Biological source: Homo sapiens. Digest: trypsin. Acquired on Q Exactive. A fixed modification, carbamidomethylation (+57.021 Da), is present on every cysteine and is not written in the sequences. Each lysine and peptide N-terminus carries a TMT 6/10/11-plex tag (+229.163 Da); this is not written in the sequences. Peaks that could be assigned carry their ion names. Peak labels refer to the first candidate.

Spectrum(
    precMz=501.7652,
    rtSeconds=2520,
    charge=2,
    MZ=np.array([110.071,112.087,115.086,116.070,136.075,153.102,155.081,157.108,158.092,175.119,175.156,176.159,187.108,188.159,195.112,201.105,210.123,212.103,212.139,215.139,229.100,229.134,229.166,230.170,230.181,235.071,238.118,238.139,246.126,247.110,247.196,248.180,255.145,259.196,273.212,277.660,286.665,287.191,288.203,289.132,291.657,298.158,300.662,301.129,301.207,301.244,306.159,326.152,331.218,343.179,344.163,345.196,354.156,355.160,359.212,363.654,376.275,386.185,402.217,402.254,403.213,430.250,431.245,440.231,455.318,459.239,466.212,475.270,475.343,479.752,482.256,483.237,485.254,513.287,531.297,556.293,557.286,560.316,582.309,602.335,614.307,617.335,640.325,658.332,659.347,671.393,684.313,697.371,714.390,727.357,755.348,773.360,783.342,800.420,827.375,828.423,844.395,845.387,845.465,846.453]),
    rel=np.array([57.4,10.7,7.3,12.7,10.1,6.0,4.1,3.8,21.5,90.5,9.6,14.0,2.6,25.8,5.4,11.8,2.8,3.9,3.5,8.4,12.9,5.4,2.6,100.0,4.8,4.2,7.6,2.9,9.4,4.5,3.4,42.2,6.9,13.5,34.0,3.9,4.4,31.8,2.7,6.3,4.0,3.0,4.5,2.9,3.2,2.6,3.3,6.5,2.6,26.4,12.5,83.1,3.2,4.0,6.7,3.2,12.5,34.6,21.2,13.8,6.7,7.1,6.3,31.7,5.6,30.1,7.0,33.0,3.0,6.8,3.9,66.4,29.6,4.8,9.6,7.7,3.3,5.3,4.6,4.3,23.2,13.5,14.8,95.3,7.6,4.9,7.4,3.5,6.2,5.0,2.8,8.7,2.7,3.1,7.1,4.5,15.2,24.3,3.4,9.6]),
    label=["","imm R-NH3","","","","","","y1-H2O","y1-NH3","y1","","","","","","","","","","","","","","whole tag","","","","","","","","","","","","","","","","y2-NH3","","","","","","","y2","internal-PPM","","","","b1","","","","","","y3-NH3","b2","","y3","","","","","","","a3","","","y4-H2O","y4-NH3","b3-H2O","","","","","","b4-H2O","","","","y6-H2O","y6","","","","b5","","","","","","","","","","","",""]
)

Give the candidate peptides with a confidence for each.
N(deam)GTPPMR
Posterior probability: 0.98